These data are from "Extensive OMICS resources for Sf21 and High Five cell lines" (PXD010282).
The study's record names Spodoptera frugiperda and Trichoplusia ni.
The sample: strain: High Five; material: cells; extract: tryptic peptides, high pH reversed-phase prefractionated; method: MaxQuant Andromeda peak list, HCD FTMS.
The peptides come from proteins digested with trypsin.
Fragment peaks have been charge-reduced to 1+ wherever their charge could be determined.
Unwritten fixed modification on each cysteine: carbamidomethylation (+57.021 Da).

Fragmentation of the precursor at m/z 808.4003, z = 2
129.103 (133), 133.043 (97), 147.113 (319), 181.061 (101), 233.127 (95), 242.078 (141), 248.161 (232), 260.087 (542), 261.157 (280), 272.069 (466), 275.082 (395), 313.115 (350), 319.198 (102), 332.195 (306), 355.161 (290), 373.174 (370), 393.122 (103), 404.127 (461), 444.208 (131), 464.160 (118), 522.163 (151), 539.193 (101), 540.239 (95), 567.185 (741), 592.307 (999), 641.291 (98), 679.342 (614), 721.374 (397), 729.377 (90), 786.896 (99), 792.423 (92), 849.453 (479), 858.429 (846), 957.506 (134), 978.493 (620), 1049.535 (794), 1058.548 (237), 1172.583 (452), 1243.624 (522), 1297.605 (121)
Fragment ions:
m/z 147.113: y(1) +K
m/z 248.161: y(2) +T
m/z 319.198: y(3) +A
m/z 721.374: y(7)
m/z 858.429: y(8) +H
m/z 957.506: y(9) +V
m/z 1058.548: y(10) +T
m/z 1172.583: y(11) +N
m/z 1243.624: y(12) +A
m/z 729.377: y(14)^2 +TL
m/z 260.087: b(2) +[+43.0058]-DT
m/z 373.174: b(3) +L
m/z 444.208: b(4) +A
m/z 1297.605: b(12)
m/z 129.103: y(1)-H2O
m/z 242.078: b(2)-H2O
m/z 355.161: b(3)-H2O
m/z 540.239: b(5)-H2O
m/z 641.291: b(6)-H2O
First choice: [+43.0058]-DTLANTVHSTVDATK
How sure: likely, 75%
Observed mass: 1614.786 Da